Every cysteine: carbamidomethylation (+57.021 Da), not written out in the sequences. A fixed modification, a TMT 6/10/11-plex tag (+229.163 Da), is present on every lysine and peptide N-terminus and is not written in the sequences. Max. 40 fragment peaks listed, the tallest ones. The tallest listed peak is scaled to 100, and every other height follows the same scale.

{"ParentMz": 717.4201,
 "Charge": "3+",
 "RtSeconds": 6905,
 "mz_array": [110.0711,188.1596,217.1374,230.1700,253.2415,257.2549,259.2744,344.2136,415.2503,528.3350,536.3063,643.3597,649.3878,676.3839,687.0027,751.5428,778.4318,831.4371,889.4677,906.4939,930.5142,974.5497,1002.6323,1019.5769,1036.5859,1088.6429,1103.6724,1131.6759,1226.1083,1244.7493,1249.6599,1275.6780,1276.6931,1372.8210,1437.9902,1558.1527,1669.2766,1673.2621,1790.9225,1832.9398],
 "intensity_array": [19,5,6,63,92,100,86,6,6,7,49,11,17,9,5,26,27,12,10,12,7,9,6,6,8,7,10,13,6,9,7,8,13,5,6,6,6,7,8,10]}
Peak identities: y2+ (536.3063), y3+ (649.3878), y4+ (778.4318), y5+ (906.4939), y6+ (1019.5769), y8+ (1249.6599), b1+ (344.2136), b5+ (1002.6323), b6+ (1131.6759), b7+ (1244.7493), b8+ (1372.8210), y5-NH3+ (889.4677), whole tag (230.1700)
Rank 1: NKVTTELQEICK
Estimated confidence: confident, 99%
Modified residues: only the fixed ones; Calculated mass: 2149.2385 Da; Share of listed intensity explained: 32%; Protein: 14-3-3 protein epsilon (MGAL_10B065428, A0A8B6HI14); Residues: 91-102; Protein's organism: Mytilus galloprovincialis; Neutral mass: 2149.238 Da; Stretches of unproven order: K2-T4, C11-K12

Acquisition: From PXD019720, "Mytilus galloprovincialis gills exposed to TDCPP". Taxon: Mytilus galloprovincialis. The sample: run type: fraction series; material: gills; mixed conditions: control, solvent control (acetone) and TDCPP 10 µg/L at 7 and 28 days; extract: high pH reversed-phase peptide fraction; fraction: fraction 5. Proteins were digested with trypsin. Instrument | LTQ Orbitrap Elite.